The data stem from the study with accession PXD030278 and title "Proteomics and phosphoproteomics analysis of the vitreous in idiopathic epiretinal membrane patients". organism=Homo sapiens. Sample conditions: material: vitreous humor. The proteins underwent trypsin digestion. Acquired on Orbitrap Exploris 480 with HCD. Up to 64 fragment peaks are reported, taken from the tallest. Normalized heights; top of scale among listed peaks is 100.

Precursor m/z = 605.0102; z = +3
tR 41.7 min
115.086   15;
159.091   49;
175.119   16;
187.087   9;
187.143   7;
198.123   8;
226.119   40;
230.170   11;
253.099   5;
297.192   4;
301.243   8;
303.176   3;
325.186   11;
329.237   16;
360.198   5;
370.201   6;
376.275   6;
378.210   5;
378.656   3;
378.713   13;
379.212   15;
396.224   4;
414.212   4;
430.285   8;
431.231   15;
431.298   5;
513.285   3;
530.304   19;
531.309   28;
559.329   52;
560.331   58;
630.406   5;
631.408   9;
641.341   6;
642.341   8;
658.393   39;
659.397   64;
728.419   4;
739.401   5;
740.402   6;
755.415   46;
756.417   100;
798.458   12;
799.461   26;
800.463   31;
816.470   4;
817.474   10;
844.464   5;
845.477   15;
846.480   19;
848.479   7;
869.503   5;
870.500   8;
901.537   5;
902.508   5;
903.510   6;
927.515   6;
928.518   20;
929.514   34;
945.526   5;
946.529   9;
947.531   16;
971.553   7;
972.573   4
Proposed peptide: (tmt)-VTEVWTLPQVAGQR (99%)
Precursor mass error: -0.5 ppm | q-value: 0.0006 | Protein match: Retinol-binding protein 3 (RBP3, P10745) | Location: 820-833 | Taxon: Homo sapiens | Stretches of unproven order: P8-Q9
Peak assignments: 159.091 is imm W; 175.119 is y1; 230.170 is intact tag; 301.243 is a1; 303.176 is y2; 325.186 is PQV internal; 329.237 is b1; 360.198 is y3; 378.210 is y7++; 396.224 is PQVA internal; 414.212 is y4-NH3; 430.285 is b2; 431.231 is y4; 513.285 is y5-NH3; 530.304 is y5; 559.329 is b3; 641.341 is y6-NH3; 658.393 is b4; 755.415 is y7; 844.464 is b5; 927.515 is b6-H2O; 945.526 is b6